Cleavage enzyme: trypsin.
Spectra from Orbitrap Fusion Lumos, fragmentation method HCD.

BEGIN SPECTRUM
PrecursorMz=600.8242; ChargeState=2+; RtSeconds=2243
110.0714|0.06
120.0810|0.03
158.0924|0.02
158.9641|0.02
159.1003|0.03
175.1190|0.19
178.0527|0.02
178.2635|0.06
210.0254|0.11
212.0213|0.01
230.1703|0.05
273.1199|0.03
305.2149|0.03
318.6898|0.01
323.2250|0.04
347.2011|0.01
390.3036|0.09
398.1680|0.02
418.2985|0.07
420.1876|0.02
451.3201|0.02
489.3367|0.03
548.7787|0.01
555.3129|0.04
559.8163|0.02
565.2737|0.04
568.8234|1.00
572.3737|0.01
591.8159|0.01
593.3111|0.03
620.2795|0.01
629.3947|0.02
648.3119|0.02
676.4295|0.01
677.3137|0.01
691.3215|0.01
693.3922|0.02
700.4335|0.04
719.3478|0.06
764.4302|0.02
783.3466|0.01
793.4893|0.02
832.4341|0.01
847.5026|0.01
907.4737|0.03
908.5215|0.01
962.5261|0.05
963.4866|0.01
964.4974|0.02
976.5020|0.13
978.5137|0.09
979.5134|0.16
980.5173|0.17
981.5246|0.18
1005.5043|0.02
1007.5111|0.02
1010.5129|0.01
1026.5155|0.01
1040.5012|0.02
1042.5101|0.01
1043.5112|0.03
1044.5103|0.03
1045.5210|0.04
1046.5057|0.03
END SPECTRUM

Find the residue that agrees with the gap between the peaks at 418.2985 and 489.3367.
Gap 71.0382: alanine (A), residue mass 71.0371.

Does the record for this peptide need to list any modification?
Yes, report a TMTpro tag on the N-terminus and oxidation on M3.

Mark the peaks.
{"y1": 175.1190, "y5": 565.2737, "y7": 783.3466, "b1": 418.2985, "b2": 489.3367, "b4": 693.3922, "b5": 764.4302, "y1-NH3": 158.0924, "y2-NH3": 273.1199, "y3-NH3": 420.1876, "y6-CH4SO": 648.3119, "y7-CH4SO": 719.3478, "b3-CH4SO": 572.3737, "b4-CH4SO": 629.3947, "b5-CH4SO": 700.4335, "b6-CH4SO": 847.5026, "b7-CH4SO": 962.5261, "a1": 390.3036, "precursor-CH4SO^2": 568.8234, "precursor-H2O^2": 591.8159, "imm. F": 120.0810, "whole tag": 305.2149}

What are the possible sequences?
{"(+304.21)-IAM(+15.99)GAFDR": "99%"}

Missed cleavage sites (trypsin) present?
None were missed.

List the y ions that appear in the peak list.
y1, y5 and y7.